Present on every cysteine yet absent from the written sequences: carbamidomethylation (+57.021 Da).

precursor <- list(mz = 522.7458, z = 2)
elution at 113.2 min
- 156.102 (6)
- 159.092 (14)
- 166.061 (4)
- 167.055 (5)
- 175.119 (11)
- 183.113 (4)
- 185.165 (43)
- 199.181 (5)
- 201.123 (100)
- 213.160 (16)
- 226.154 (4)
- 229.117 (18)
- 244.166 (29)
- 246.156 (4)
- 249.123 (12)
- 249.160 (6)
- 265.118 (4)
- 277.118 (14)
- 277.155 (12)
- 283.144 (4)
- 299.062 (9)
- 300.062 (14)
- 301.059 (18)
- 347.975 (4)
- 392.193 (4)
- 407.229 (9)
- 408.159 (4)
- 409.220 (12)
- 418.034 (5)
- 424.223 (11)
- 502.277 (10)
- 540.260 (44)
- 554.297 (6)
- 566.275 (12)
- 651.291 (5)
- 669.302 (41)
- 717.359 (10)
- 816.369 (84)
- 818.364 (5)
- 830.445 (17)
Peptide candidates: {"DIFEMYAR": "very strong"}
Elemental formula: C47H69N11O14S
Mass error: +2.3 ppm
Explained intensity: 55%
Bond coverage: 6 of 7
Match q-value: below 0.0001
Protein's organism: Aquifex aeolicus
Measured neutral mass: 1043.477 Da
Order taken from the database: D1-I2
Ions assigned:
- 156.102 (6) none
- 159.092 (14) none
- 166.061 (4) none
- 167.055 (5) none
- 175.119 (11) y1
- 183.113 (4) none
- 185.165 (43) none
- 199.181 (5) none
- 201.123 (100) a2
- 213.160 (16) none
- 226.154 (4) none
- 229.117 (18) b2
- 244.166 (29) none
- 246.156 (4) y2
- 249.123 (12) internal-FE-CO
- 249.160 (6) none
- 265.118 (4) none
- 277.118 (14) internal-FE
- 277.155 (12) none
- 283.144 (4) none
- 299.062 (9) none
- 300.062 (14) none
- 301.059 (18) none
- 347.975 (4) none
- 392.193 (4) y3-NH3
- 407.229 (9) none
- 408.159 (4) internal-FEM
- 409.220 (12) y3
- 418.034 (5) none
- 424.223 (11) none
- 502.277 (10) none
- 540.260 (44) y4
- 554.297 (6) none
- 566.275 (12) none
- 651.291 (5) y5-H2O
- 669.302 (41) y5
- 717.359 (10) none
- 816.369 (84) y6
- 818.364 (5) none
- 830.445 (17) none

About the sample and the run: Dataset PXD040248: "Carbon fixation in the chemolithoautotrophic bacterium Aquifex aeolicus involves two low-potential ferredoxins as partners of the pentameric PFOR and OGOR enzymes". Derived from Aquifex aeolicus. Sample conditions: strain: VF5; material: cells; medium: SME mineral medium with thiosulfate under H2/CO2; time: late exponential phase; extract: total protein extract (5% SDS), S-Trap digestion. The protease here was trypsin. Which instrument and fragmentation? Q Exactive and HCD.